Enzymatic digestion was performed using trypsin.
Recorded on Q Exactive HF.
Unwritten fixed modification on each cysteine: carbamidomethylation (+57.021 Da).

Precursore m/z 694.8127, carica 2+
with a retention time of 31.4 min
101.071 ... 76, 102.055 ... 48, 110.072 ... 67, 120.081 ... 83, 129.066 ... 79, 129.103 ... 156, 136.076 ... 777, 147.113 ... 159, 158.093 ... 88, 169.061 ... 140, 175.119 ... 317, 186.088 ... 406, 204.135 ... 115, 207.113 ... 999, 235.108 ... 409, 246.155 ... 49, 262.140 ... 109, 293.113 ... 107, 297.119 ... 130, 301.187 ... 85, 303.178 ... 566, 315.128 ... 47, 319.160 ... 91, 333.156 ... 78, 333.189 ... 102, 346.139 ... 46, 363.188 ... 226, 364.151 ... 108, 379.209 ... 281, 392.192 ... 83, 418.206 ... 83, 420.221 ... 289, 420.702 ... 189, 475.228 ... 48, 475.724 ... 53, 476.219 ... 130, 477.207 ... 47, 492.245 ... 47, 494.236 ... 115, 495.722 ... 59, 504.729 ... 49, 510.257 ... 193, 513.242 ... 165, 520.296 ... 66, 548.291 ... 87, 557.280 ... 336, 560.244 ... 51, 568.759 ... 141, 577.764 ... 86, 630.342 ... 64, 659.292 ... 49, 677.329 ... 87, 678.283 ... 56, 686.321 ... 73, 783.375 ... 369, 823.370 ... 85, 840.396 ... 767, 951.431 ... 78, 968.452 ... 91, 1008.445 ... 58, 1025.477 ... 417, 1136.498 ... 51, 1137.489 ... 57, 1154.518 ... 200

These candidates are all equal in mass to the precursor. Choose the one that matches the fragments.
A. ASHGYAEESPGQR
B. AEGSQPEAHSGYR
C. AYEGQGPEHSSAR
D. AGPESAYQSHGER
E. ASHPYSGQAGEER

C - AYEGQGPEHSSAR. Number of matched b and y ions: 3 for A, 2 for B, 18 for C, 3 for D and 2 for E.

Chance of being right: 0.99
Peak assignments: 207.113 (a2), 136.076 (Y immonium), 840.396 (y8), 1025.477 (y10), 235.108 (b2), 186.088 (int. GQ), 783.375 (y7), 557.280 (y5), 175.119 (y1), 420.221 (y4), 1154.518 (y11), 420.702 (y8^2+), 513.242 (y10^2+), 568.759 (y11-18^2+), 476.219 (y9-17^2+), 297.119 (int. EGQ-18), 364.151 (b3), 293.113 (int. YE), 333.189 (y3), 968.452 (y9), 158.093 (y1-17), 577.764 (y11^2+), 823.370 (y8-17), 392.192 (y7^2+), 951.431 (y9-17), 101.071 (Q immonium), 686.321 (y6), 110.072 (H immonium), 1008.445 (y10-17), 1137.489 (y11-17), 475.724 (y9-18^2+), 1136.498 (y11-18), 246.155 (y2), 659.292 (y12^2+), 504.729 (y10-17^2+), 102.055 (E immonium), 315.128 (int. EGQ), 346.139 (b3-18)